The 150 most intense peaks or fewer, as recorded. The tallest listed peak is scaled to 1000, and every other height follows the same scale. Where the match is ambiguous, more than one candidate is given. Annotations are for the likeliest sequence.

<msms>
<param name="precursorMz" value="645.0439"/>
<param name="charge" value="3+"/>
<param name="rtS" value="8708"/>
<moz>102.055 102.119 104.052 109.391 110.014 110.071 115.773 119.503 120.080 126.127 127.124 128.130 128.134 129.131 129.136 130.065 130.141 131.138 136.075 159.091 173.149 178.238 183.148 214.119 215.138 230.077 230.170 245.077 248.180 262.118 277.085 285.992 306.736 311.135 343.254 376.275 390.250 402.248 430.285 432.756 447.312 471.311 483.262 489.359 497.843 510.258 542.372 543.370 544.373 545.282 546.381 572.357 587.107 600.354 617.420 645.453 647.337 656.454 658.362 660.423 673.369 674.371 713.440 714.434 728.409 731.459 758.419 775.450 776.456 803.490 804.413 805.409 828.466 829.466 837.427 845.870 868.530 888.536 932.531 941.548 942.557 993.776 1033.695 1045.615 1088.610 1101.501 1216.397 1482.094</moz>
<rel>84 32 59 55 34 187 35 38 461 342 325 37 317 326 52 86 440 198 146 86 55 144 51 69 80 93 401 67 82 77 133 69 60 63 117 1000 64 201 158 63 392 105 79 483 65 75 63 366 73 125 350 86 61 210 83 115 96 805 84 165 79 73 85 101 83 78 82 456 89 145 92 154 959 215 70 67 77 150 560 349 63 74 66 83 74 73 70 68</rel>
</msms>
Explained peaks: 376.275 = y1 +K[+229.1629], 489.359 = y2 +L, 617.420 = y3 +Q, 731.459 = y4 +N, 343.254 = b1 +[+229.1629]-L, 471.311 = b2 +Q, 600.354 = b3 +E, 713.440 = b4 +I, 828.466 = b5 +D, 941.548 = b6 +I, 1088.610 = b7 +F, 714.434 = y4-NH3, 572.357 = a3, 102.055 = E immonium, 120.080 = F immonium, 230.170 = whole tag, 126.127 = tag reporter, 127.124 = tag reporter, 128.130 = tag reporter, 128.134 = tag reporter, 129.131 = tag reporter, 129.136 = tag reporter, 130.141 = tag reporter, 131.138 = tag reporter, 829.466 = b5+i, 942.557 = b6+i
Best hit: [+229.1629]-LQEIDIFNNQLK[+229.1629] (almost certain, 99%)
Modifications: a TMT 6/10/11-plex tag on the N-terminus and a TMT 6/10/11-plex tag on K12; Chemical formula: C82[13C]8H147N19[15N]2O25; Calculated monoisotopic mass: 1932.1086 Da; Precursor error: +0.7 ppm; Backbone bonds with an ion: 11 of 11

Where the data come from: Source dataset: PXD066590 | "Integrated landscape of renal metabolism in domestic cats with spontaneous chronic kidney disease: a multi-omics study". The sample is from Felis catus. Sample details: material: kidney cortex. Digestion protease: trypsin. MS instrument: Orbitrap Fusion Lumos.